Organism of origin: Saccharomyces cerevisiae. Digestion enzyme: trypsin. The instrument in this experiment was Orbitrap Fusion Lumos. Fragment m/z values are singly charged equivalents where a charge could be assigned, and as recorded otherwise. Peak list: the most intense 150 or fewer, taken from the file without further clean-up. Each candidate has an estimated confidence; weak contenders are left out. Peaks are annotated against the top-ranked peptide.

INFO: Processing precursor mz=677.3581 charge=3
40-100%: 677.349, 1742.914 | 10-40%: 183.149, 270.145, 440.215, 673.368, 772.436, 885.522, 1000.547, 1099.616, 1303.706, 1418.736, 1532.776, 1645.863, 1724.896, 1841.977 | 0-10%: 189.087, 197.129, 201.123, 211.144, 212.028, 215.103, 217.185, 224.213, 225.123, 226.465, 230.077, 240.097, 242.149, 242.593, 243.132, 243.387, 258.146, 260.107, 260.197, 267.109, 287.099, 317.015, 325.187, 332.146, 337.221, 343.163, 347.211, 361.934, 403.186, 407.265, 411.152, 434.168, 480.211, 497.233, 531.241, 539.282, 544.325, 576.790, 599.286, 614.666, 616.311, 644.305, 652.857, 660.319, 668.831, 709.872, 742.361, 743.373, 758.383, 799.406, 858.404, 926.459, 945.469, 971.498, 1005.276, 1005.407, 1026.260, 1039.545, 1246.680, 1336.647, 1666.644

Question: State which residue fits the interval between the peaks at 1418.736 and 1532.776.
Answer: The gap is 114.040, which matches asparagine (N), residue mass 114.043.

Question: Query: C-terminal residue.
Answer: K, lysine.

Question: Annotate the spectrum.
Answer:
260.197 → y2
407.265 → y3
544.325 → y4
673.368 → y5
772.436 → y6
885.522 → y7
1000.547 → y8
1099.616 → y9
1246.680 → y10
1303.706 → y11
1418.736 → y12
709.872 → y12(2+)
1532.776 → y13
1645.863 → y14
1742.914 → y15
1841.977 → y16
614.666 → y16(3+)
189.087 → b2
758.383 → y13-17(2+)
1724.896 → y15-18
270.145 → b3-18
183.149 → internal-PL-28
197.129 → internal-VP
201.123 → internal-TV
211.144 → internal-PL
215.103 → internal-VD
230.077 → internal-ND
267.109 → internal-EH
287.099 → internal-NDG
325.187 → internal-PLN
343.163 → internal-LND
434.168 → internal-NDGF
440.215 → internal-PLND
497.233 → internal-PLNDG
644.305 → internal-PLNDGF

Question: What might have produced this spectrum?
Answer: STVPLNDGFVDLVEHFLK (99%)